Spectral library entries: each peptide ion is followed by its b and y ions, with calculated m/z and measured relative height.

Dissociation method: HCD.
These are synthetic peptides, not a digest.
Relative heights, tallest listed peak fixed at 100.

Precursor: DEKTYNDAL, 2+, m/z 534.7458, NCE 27
132.1019 62 y1
203.1390 23 y2
245.0768 21 b2
373.1718 6 b3
376.1665 4 b6++
433.6800 56 b7++
469.1985 7 b8++
474.2195 5 b4
637.2828 10 b5
751.3257 15 b6
824.4149 16 y7
866.3527 100 b7
937.3898 33 b8

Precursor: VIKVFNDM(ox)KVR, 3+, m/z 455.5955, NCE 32
175.1190 23 y1
213.1598 16 b2
274.1874 20 y2
275.1625 19 y4++
332.6760 4 y5++
341.2547 10 b3
389.6974 16 y6++
402.2823 20 y3
440.3231 9 b4
463.2317 42 y7++
512.7659 39 y8++
549.3177 17 y4
576.8134 100 y9++
633.3553 19 y10++
664.3447 17 y5
778.3876 32 y6
816.4614 2 b7
925.4560 53 y7
1024.5244 23 y8

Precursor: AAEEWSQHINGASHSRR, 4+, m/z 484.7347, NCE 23
143.0815 25 b2
272.1241 6 b3
378.8673 5 y10+++
401.1667 4 b4
421.5536 4 y11+++
442.7259 5 y8++
450.5642 28 y12+++
499.2679 4 y9++
512.5906 47 y13+++
555.6049 40 y14+++
567.7974 8 y10++
598.6191 100 y15+++
622.2981 30 y16+++
631.8267 3 y11++
675.3427 10 y12++
768.3823 7 y13++
832.9036 2 y14++

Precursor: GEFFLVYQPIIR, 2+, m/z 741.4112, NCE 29
175.1190 6 y1
187.0713 11 b2
288.2030 2 y2
334.1397 38 b3
481.2082 14 b4
498.3398 34 y4
594.2922 12 b5
626.3984 24 y5
693.3607 7 b6
789.4617 100 y6
856.4240 2 b7
888.5302 80 y7
1001.6143 47 y8
1148.6826 15 y9
1295.7511 2 y10

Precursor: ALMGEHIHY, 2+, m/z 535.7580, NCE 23
182.0812 18 y1
185.1284 45 b2
316.1689 6 b3
319.1401 10 y2
373.1904 3 b4
378.1772 5 y6++
432.2242 5 y3
443.6974 100 y7++
445.2211 31 b8++
500.2395 28 y8++
502.2330 3 b5
569.2831 10 y4
639.2919 4 b6
698.3256 5 y5
752.3760 5 b7
755.3471 52 y6
886.3876 76 y7
889.4349 9 b8

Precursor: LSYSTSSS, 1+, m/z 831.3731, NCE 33
106.0499 8 y1
193.0819 63 y2
201.1234 100 b2
280.1139 54 y3
364.1867 39 b3
381.1616 31 y4
451.2187 49 b4
468.1936 24 y5
552.2664 12 b5
631.2570 19 y6

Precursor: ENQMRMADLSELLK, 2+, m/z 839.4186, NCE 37
147.1128 62 y1
244.0928 2 b2
260.1969 53 y2
372.1514 4 b3
373.2809 16 y3
488.7024 4 b8++
545.2444 4 b9++
588.7604 5 b10++
589.3555 5 y5
659.2930 9 b5
702.4396 8 y6
790.3334 4 b6
817.4666 3 y7
861.3705 10 b7
976.3975 100 b8
1089.4816 15 b9
1176.5135 18 b10
1305.5562 95 b11
1418.6403 24 b12

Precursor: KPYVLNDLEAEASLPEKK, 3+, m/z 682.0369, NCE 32
147.1128 8 y1
226.1550 7 b2
251.1552 3 y4++
275.2078 26 y2
301.1891 1 b5++
351.2133 2 y6++
358.2105 2 b6++
386.7318 7 y7++
389.2183 6 b3
404.2504 3 y3
415.7240 22 b7++
451.2531 5 y8++
472.2660 5 b8++
486.7717 12 y9++
488.2867 18 b4
501.3031 100 y4
536.7873 11 b9++
551.2930 5 y10++
572.3058 8 b10++
601.3708 14 b5
607.8350 3 y11++
614.3872 16 y5
636.8271 4 b11++
665.3484 1 y12++
701.4192 47 y6
715.4138 8 b6
715.8618 2 b13++
722.3699 2 y13++
772.4564 61 y7
778.9119 2 y14++
828.4462 3 y15++
830.4407 82 b7
901.4989 39 y8
909.9778 5 y16++
943.5247 34 b8
949.4989 2 b17++
958.5042 11 y17++
972.5360 48 y9
1072.5674 32 b9
1101.5786 28 y10
1143.6045 14 b10
1214.6627 2 y11
1329.6897 1 y12
1343.6842 2 b12
1430.7162 1 b13
1443.7325 2 y13
1543.8003 1 b14
1556.8167 2 y14